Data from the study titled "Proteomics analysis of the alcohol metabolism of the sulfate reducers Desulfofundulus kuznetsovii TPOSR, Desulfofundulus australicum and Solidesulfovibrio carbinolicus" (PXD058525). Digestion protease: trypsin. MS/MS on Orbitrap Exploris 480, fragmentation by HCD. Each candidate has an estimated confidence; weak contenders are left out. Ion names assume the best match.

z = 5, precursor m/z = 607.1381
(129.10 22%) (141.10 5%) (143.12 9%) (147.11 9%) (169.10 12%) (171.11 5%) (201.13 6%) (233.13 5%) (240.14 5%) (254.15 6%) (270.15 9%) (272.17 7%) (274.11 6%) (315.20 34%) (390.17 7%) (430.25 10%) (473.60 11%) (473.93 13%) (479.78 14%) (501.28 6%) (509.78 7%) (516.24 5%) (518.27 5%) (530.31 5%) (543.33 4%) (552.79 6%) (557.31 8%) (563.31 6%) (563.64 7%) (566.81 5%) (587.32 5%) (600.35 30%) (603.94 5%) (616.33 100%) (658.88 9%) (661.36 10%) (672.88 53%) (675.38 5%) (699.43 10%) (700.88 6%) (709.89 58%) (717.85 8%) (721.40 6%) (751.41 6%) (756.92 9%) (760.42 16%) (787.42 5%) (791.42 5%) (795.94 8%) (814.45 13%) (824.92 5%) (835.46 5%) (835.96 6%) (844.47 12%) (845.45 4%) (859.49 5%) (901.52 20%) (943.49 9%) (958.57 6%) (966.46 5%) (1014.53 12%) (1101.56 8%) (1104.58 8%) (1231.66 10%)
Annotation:
147.11 y1
315.20 y3
901.52 y8
661.36 y11++
709.89 y12++
473.60 y12+++
795.94 y14++
844.47 y15++
563.31 y15+++
587.32 y27^5
760.42 b7
859.49 b8
430.25 b8++
958.57 b9
479.78 b9++
530.31 b10++
1231.66 b12
616.33 b12++
672.88 b13++
721.40 b14++
756.92 b15++
129.10 y1-H2O
201.13 y2-NH3
700.88 y12-H2O++
751.41 y13-H2O++
787.42 y14-NH3++
835.46 y15-H2O++
141.10 internal PA-CO
169.10 internal PA
254.15 internal GPV
270.15 internal PAT
274.11 internal TGD
390.17 internal PYE
518.27 internal PYEK
473.93 y12+++ 13C
563.64 y15+++ 13C
835.96 y15-H2O++ 13C
Plausible peptides:
  VNHVRGPVVTGDLPATPYEKPFVKDPAK [probable]
Calculated monoisotopic mass: 3030.6291 Da
Bonds covered: 14 of 27
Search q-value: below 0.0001
Observed mass: 3030.654 Da